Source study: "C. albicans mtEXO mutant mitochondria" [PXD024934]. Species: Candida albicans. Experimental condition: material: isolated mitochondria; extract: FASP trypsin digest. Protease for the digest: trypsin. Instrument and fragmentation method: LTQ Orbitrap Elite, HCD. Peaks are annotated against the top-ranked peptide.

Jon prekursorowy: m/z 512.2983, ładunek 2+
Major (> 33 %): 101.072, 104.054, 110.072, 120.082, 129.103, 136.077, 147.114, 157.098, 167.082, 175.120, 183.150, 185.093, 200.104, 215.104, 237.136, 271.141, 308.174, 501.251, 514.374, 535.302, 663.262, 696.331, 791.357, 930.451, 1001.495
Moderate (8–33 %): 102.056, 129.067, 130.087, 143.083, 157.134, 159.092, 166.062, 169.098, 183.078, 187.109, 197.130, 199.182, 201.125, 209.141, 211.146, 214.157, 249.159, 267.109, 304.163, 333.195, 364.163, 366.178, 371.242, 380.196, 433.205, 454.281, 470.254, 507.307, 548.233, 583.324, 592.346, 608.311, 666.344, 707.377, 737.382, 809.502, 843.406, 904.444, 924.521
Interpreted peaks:
147.11: y1 +K
454.28: y4 +HVA
583.32: y5 +E
924.52: y8 +DLL
215.10: b2 +VD
707.38: b6
129.10: y1-H2O
130.09: y1-NH3
201.13: y2-NH3
187.11: a2
102.06: imm E
110.07: imm H
ID: VDLLEHVAK
Conf.: 0.90
Mods: none; Monoisotopic mass: 1022.5760 Da; Bond coverage: 6 of 8; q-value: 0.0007; Source protein: Glyceraldehyde-3-phosphate dehydrogenase (TDH3, Q5ADM7); Specificity: one end was not made by the enzyme; Residues the ladder does not order: V7-A8